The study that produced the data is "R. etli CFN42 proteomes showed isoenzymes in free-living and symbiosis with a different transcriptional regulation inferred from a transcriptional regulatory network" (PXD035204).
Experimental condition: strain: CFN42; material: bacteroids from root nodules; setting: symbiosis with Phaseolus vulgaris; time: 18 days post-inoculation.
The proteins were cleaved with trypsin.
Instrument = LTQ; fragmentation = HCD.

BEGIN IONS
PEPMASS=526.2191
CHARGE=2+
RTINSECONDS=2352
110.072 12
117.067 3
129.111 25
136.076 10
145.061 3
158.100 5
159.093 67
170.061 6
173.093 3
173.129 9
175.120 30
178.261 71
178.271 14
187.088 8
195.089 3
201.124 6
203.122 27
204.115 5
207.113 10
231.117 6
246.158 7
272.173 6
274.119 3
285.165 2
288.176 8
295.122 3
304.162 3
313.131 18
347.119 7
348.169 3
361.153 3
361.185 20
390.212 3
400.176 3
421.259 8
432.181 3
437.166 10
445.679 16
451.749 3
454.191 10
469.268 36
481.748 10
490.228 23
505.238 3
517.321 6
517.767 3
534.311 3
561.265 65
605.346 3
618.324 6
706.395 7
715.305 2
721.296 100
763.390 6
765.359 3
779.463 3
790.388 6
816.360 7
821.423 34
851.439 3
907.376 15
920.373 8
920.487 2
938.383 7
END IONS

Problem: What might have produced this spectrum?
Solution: GSWC(cam)AEGER
Probability: 0.99
Also possible: none

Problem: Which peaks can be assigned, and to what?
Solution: 721.296 is y6, 159.093 is imm. W, 561.265 is y5, 175.120 is y1, 490.228 is y4, 361.185 is y3, 313.131 is b3-H2O, 445.679 is y7-NH3 2+, 907.376 is y7, 454.191 is y7 2+, 347.119 is int. WC(cam), 274.119 is int. SW, 361.153 is y6 2+, 145.061 is b2, 117.067 is a2, 304.162 is y2

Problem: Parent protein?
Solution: Oxidoreductase protein (RHE_PB00117, Q2K243), residues 220 to 228.

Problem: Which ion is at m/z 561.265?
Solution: Ion: y5. m/z: 561.265. Corresponds to the last 5 residues (AEGER), charge 1+.